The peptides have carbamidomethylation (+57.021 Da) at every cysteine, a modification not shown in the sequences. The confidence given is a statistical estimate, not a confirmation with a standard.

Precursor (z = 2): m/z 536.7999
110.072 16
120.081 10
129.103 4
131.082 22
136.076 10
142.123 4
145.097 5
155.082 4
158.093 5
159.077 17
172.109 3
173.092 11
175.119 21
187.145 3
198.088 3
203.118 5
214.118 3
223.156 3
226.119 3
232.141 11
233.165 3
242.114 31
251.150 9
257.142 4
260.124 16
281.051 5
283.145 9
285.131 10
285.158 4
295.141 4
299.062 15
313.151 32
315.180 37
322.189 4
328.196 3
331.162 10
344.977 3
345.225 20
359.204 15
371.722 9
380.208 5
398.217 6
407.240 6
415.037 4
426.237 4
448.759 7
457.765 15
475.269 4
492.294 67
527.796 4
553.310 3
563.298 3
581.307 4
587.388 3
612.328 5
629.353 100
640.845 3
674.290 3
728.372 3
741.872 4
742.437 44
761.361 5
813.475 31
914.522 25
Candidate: SATALHFLGR
Posterior probability: 0.99
Chemical formula: C48H77N15O13
Theoretical neutral mass: 1071.5825 Da
Error: +2.5 ppm
Explained intensity: 82%
Protein's organism: Homo sapiens
Measured neutral mass: 1071.585 Da
Order taken from the database: S1-A2
Interpreted peaks:
110.07  H immonium
120.08  F immonium
131.08  a2
145.10  int. AT-CO
155.08  int. AT-H2O
158.09  y1-NH3
159.08  b2
173.09  int. AT
175.12  y1
223.16  int. LH-CO
232.14  y2
242.11  b3-H2O
251.15  int. LH
260.12  b3
313.15  b4-H2O
315.18  y5²⁺
322.19  int. ALH
328.20  y3-NH3
331.16  b4
345.23  y3
371.72  y6²⁺
398.22  int. LHF
407.24  y7²⁺
426.24  b5-H2O
448.76  y8-H2O²⁺
457.77  y8²⁺
475.27  y4-NH3
492.29  y4
527.80  prec-H2O²⁺
553.31  a6
563.30  b6-H2O
581.31  b6
612.33  y5-NH3
629.35  y5
728.37  b7
742.44  y6
813.48  y7
914.52  y8

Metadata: Sample: Homo sapiens. Fragmentation technique: HCD.